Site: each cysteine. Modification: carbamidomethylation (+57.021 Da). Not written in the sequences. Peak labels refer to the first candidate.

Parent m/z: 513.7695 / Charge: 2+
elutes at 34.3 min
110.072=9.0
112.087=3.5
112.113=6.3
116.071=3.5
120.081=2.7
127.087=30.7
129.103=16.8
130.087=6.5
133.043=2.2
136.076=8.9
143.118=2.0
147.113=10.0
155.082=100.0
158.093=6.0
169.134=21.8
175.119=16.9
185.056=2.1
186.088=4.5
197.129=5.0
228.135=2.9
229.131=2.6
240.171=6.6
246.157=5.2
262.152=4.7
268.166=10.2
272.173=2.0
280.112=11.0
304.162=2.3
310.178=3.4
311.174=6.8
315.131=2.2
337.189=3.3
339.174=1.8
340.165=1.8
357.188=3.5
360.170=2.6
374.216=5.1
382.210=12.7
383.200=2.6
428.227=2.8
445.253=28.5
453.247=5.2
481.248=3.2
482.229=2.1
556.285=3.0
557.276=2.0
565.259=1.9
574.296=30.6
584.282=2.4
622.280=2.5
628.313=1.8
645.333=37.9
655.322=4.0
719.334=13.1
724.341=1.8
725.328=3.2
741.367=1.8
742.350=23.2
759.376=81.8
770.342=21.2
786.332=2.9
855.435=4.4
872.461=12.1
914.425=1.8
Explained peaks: 175.119 -> y1+ | 246.157 -> y2+ | 374.216 -> y3+ | 445.253 -> y4+ | 574.296 -> y5+ | 645.333 -> y6+ | 759.376 -> y7+ | 872.461 -> y8+ | 155.082 -> b2+ | 268.166 -> b3+ | 382.210 -> b4+ | 453.247 -> b5+ | 158.093 -> y1-NH3+ | 229.131 -> y2-NH3+ | 357.188 -> y3-NH3+ | 428.227 -> y4-NH3+ | 556.285 -> y5-H2O+ | 628.313 -> y6-NH3+ | 741.367 -> y7-H2O+ | 742.350 -> y7-NH3+ | 855.435 -> y8-NH3+ | 565.259 -> b6-NH3+ | 127.087 -> a2+ | 240.171 -> a3+ | 186.088 -> int NA | 228.135 -> int IN | 315.131 -> int NAE | 112.087 -> imm R-NH3
Rank 1: (+26.02)-AGINAEAQAR
ID confidence: 90%
Modifications: an acetaldehyde adduct on the N-terminus
Matched intensity: 69%
Bond coverage: 8 of 9
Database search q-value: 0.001
Protein match: Calponin-homology (CH) domain-containing protein (101735683, A0A8R2AJV9)
Location: 9-18

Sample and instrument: The biological source of the sample is Bombyx mori. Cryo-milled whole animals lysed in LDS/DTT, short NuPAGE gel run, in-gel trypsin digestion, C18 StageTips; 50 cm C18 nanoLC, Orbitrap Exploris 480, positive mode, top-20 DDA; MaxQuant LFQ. Conditions of this sample: material: whole animal; time: pupa, day 3 post-pupation; stage: pupa. Enzyme used for proteolysis: trypsin. The mass spectrometer used was Orbitrap Exploris 480, with HCD as the fragmentation method.